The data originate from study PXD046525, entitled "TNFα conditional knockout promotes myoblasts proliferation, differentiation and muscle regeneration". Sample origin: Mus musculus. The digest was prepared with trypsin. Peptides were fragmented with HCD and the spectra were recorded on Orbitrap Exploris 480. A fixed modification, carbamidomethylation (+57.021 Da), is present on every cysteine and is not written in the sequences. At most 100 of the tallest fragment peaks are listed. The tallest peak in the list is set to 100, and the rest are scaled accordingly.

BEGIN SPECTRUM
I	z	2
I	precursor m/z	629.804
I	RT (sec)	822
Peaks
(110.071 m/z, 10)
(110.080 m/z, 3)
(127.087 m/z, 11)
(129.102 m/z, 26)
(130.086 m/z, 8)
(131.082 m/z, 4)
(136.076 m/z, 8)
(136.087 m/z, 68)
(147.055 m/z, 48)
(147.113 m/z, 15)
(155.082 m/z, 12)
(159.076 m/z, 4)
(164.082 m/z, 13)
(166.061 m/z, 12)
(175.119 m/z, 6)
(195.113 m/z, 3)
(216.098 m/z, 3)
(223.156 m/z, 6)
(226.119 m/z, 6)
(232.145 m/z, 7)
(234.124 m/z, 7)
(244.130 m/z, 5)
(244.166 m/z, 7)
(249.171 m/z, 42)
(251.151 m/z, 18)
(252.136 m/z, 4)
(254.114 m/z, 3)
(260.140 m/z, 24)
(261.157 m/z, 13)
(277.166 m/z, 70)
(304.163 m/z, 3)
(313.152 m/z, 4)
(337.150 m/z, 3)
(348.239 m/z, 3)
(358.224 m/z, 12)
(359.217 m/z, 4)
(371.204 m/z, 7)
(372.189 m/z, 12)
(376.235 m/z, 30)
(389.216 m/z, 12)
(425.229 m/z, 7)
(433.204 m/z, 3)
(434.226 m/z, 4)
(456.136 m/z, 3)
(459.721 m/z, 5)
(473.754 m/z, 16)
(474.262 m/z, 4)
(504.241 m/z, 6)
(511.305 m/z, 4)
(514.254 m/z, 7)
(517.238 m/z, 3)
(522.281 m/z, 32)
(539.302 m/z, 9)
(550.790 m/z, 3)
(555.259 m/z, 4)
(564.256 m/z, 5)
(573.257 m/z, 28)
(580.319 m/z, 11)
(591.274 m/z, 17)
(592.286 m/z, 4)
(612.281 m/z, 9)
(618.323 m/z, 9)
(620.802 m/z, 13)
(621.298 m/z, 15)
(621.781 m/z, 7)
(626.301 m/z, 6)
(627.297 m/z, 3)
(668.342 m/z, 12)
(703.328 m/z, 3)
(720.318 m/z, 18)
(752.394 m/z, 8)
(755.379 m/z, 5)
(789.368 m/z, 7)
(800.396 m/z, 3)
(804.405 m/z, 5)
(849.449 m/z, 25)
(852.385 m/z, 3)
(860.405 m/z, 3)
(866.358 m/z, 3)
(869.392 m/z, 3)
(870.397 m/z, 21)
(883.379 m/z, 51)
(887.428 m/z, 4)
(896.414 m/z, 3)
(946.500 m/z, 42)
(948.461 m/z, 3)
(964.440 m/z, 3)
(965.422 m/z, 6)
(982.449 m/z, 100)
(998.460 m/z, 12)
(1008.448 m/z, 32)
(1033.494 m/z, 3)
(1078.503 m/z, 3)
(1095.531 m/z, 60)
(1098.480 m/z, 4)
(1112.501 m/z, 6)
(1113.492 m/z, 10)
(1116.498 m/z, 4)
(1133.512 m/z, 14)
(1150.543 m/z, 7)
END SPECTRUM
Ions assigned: 147.113 [y1 +K], 261.157 [y2 +N], 389.216 [y3 +Q], 504.241 [y4 +D], 591.274 [y5 +S], 720.318 [y6 +E], 883.379 [y7 +Y], 982.449 [y8 +V], 1095.531 [y9 +L], 164.082 [b1 +(+26)-H], 277.166 [b2 +L], 376.235 [b3 +V], 539.302 [b4 +Y], 668.342 [b5 +E], 755.379 [b6 +S], 870.397 [b7 +D], 998.460 [b8 +Q], 1112.501 [b9 +N], 129.102 [y1-18], 130.086 [y1-17], 244.130 [y2-17], 371.204 [y3-18], 372.189 [y3-17], 866.358 [y7-17], 964.440 [y8-18], 965.422 [y8-17], 1078.503 [y9-17], 358.224 [b3-18], 852.385 [b7-18], 136.087 [a1], 249.171 [a2], 348.239 [a3], 511.305 [a4], 620.802 [parent-18^2], 621.298 [parent-17^2], 110.071 [immonium H], 136.076 [immonium Y]
Peptide candidates:
1. (+26)-HLVYESDQNK [60%]
2. something unlisted [40%]